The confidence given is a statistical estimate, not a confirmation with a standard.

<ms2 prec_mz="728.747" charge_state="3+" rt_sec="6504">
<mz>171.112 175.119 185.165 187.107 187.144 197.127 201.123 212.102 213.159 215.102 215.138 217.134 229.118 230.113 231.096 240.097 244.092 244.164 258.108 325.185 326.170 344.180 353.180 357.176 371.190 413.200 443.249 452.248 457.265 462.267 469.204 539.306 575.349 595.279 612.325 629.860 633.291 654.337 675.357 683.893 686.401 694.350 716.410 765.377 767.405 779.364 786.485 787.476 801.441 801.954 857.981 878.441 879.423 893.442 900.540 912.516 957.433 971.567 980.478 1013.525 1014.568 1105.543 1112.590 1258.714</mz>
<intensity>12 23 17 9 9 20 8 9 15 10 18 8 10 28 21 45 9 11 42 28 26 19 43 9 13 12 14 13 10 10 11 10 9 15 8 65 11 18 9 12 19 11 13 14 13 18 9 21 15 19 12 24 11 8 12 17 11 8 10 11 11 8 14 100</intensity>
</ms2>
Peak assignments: y7 (786.485) | y11 (1258.714) | y11++ (629.860) | y12++ (686.401) | y14++ (801.441) | y15++ (857.981) | b2 (258.108) | b3 (371.190) | b2-H2O (240.097) | b3-H2O (353.180) | b4-H2O (452.248) | a2 (230.113) | int. ITE-H2O (326.170) | int. ITE (344.180) | int. VITE (443.249) | int. ITEI (457.265)
Suggested sequence: EQIVITEIPFEVNKANLVK
P(correct): 0.90
Competing matches: none close
Modifications: none
Theoretical neutral mass: 2183.2202 Da
Share of listed intensity explained: 43%

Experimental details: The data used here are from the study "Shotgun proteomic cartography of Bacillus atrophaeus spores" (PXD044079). Organism: Bacillus atrophaeus ATCC 9372. Experimental condition: strain: ATCC 9372; material: spores; extract: SDS-PAGE single band, trypsin digest. The proteins had been digested by trypsin. MS used: Q Exactive HF.